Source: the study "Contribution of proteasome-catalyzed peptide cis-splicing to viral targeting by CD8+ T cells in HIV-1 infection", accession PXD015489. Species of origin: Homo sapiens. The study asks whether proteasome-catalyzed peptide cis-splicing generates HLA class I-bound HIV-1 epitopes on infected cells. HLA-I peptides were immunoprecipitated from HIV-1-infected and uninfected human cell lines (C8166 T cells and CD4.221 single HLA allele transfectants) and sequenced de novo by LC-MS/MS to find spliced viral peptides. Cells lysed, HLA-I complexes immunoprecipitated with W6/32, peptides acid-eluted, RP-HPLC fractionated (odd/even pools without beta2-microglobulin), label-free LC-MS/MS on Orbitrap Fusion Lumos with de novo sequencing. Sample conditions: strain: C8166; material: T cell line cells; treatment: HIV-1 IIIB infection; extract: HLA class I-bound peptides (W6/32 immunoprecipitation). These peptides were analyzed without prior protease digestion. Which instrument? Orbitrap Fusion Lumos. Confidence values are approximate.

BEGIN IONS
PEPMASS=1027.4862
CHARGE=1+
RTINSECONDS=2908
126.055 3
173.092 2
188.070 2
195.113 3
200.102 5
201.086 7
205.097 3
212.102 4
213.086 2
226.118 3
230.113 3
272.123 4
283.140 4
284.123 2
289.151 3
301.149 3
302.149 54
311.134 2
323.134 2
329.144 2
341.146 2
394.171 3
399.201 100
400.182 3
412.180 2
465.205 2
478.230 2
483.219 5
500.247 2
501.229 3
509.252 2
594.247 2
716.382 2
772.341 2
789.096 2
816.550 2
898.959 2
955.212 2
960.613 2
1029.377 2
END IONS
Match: AEAQTQPPW 0.99
Modifications: none | Error: +1.8 ppm | Intensity explained: 83% | Cleavages seen: 7 of 8 | Protein: Leukocyte receptor cluster member 1 (LENG1, Q96BZ8) | Residues: 122-130 | Precursor neutral mass: 1026.479 Da
Annotated peaks: 399.201 = y3 | 302.149 = y2 | 201.086 = b2 | 483.219 = b5-H2O | 200.102 = int(AQ) | 283.140 = int(AQT-H2O) | 272.123 = b3 | 212.102 = int(QT-H2O) | 501.229 = b5 | 230.113 = int(QT) | 301.149 = int(AQT) | 205.097 = y1 | 226.118 = int(QP) | 195.113 = int(PP) | 400.182 = b4 | 329.144 = int(EAQ) | 173.092 = a2 | 509.252 = y4-H2O | 311.134 = int(EAQ-H2O)